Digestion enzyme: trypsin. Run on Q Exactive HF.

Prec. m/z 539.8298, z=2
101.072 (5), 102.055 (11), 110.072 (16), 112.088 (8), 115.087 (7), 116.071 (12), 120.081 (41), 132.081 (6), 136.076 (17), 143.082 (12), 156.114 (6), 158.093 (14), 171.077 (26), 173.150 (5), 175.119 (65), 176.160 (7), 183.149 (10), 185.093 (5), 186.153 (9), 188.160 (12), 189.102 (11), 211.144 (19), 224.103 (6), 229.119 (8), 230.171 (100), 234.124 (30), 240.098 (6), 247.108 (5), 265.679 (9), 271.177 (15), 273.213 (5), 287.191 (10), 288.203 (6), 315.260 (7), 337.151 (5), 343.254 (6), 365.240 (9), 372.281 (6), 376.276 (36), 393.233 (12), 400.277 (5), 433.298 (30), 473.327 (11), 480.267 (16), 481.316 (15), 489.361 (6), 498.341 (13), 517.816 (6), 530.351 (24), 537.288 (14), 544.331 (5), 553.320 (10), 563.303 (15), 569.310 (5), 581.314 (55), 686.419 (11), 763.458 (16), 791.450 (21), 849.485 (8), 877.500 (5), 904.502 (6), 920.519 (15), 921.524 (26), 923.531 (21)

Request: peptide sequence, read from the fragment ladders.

The precursor has m/z 539.8298 and charge 2+, which gives a neutral mass of 1077.645 Da.

With water plus a proton (19.018) as the starting point, the y ladder from the C-terminus reads:
y1 175.119: +156.101 = R
y2 288.203: +113.084 = L/I
y4 498.341: +210.138 = a mass that would fit L/I + P
y6 686.419: +188.078 = a mass that would fit G + M, or S + T
Subtract the last y ion from the whole peptide (MH+): 392.23 = Y with the terminal +229.16

The b series goes from the N-terminus, and its starting value is a proton (1.007):
b1 393.233: +392.226 = Y with the terminal +229.16
b2 480.267: +87.034 = S
b3 581.314: +101.047 = T
b5 791.450: +210.136 = a mass that would fit L/I + P
Subtracting water and the last b ion from MH+: 269.19 = a mass that would fit L/I + R

Together the steps give (+229.16)-YST(210.136 Da)LR, with each open stretch written as its mass. L stands for leucine or isoleucine, which have the same mass.

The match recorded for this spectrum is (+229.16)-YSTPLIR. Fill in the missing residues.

- PL: calculated 210.137, observed 210.136
Peptide mass: 1077.639 Da (calculated).

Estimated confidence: 98%
Interpreted peaks: 175.119 -> y1, 288.203 -> y2, 498.341 -> y4, 686.419 -> y6, 393.233 -> b1, 480.267 -> b2, 581.314 -> b3, 791.450 -> b5, 158.093 -> y1-17, 271.177 -> y2-17, 481.316 -> y4-17, 563.303 -> b3-18, 365.240 -> a1, 553.320 -> a3, 763.458 -> a5, 112.088 -> imm(R-17), 136.076 -> imm(Y), 230.171 -> intact tag